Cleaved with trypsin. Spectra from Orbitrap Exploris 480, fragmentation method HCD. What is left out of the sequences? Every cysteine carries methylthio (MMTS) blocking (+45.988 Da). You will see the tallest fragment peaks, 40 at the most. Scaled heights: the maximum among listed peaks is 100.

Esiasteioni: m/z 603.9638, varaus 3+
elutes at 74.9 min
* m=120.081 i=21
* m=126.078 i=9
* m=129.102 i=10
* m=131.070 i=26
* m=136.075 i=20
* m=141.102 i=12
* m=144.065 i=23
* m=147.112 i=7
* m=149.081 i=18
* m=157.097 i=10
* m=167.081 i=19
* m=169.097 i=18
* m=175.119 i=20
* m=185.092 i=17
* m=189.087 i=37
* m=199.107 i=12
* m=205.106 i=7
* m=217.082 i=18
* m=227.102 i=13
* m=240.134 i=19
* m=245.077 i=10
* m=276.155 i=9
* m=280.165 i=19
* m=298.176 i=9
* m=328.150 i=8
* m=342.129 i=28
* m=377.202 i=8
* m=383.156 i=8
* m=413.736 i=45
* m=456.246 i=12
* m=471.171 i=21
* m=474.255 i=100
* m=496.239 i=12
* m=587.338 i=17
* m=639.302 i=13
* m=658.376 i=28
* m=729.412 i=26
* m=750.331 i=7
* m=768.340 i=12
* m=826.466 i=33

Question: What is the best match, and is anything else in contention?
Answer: DTPSLPEDEPAAIPTEK
Probability correct: 99%

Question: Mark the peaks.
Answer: y1-H2O (129.102); PA-CO internal (141.102); y1 (147.112); PS-CO internal (157.097); PS-H2O internal (167.081); PA internal (169.097); PS internal (185.092); a2 (189.087); TP internal (199.107); b2 (217.082); PE internal (227.102); PAA internal (240.134); ED internal (245.077); y2 (276.155); PSL-H2O internal (280.165); PSL internal (298.176); PTE internal (328.150); PED internal (342.129); y3 (377.202); b4-H2O (383.156); y8^2+ (413.736); y4-H2O (456.246); PEDE internal (471.171); y4 (474.255); b5-H2O (496.239); y5 (587.338); PSLPED internal (639.302); y6 (658.376); y7 (729.412); y8 (826.466)

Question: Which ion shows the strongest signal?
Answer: The peak at m/z 474.255 is assigned to y4, which represents the last 4 residues (PTEK), charge 1+.

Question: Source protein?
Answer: Uncharacterized protein (MARPO_0081s0068, A0A2R6WKH0), residues 5304 to 5320.

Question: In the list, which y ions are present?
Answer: y1, y2, y3, y4, y5, y6, y7 and y8.